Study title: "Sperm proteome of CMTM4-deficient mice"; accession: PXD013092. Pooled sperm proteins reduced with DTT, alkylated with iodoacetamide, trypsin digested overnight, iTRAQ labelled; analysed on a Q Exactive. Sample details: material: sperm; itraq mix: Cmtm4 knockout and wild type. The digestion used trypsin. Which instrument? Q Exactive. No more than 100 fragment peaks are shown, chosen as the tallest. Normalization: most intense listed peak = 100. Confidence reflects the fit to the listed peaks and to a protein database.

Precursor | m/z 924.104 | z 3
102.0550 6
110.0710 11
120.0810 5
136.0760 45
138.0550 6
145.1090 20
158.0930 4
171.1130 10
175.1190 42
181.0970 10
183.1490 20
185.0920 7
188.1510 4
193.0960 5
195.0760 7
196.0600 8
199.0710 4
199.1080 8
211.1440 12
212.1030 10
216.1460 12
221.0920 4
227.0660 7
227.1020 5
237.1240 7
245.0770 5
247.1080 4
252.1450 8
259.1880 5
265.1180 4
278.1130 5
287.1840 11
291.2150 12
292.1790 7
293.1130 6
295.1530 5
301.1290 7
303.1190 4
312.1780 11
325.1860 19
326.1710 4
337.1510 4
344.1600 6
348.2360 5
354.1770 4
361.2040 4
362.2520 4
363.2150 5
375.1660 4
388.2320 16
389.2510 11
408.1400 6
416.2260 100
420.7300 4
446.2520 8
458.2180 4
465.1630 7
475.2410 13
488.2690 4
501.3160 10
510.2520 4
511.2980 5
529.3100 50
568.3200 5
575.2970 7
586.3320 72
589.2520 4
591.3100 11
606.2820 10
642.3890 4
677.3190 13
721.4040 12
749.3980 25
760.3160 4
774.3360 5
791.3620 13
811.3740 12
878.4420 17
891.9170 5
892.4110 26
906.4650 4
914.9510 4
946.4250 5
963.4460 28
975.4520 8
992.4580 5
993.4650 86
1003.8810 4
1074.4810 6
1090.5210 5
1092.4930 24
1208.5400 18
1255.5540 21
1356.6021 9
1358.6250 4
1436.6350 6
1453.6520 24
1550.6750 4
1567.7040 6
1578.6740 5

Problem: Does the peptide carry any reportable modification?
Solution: Yes, the peptide bears an iTRAQ 4-plex tag on the N-terminus.

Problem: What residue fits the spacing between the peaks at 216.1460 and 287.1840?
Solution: They sit 71.0380 apart, and that matches alanine (A) (residue mass 71.0371).

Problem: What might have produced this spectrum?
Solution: (itraq4)-AAEIGYEDPINPTYEATNAMYHR (high)

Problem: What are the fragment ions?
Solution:
- 102.0550: Imm-E
- 110.0710: Imm-H
- 136.0760: Imm-Y
- 145.1090: tag ion
- 158.0930: y1-NH3
- 171.1130: internal IG
- 175.1190: y1
- 181.0970: internal PT-H2O
- 183.1490: internal PI-CO
- 188.1510: a1
- 193.0960: internal GY-CO
- 199.1080: internal PT
- 211.1440: internal PI
- 212.1030: internal NP
- 216.1460: b1
- 221.0920: internal GY
- 227.0660: internal ED-H2O
- 237.1240: internal TY-CO
- 245.0770: internal ED
- 247.1080: internal TY-H2O
- 259.1880: a2
- 265.1180: internal TY
- 287.1840: b2
- 293.1130: internal YE
- 295.1530: y2-NH3
- 301.1290: internal YH
- 312.1780: y2
- 325.1860: internal PIN
- 326.1710: internal DPI
- 388.2320: a3
- 408.1400: internal YED
- 416.2260: b3
- 458.2180: y3-NH3
- 465.1630: internal GYED
- 475.2410: y3
- 501.3160: a4
- 511.2980: b4-H2O
- 529.3100: b4
- 568.3200: b5-H2O
- 586.3320: b5
- 589.2520: y4-NH3
- 606.2820: y4
- 677.3190: y5
- 721.4040: a6
- 749.3980: b6
- 774.3360: y6-NH3
- 791.3620: y6
- 878.4420: b7
- 892.4110: y7
- 946.4250: y8-NH3
- 963.4460: y8
- 975.4520: b8-H2O
- 993.4650: b8
- 1074.4810: y9-H2O
- 1090.5210: b9
- 1092.4930: y9
- 1255.5540: y10
- 1356.6021: y11
- 1436.6350: y12-NH3
- 1453.6520: y12
- 1550.6750: y13-NH3
- 1567.7040: y13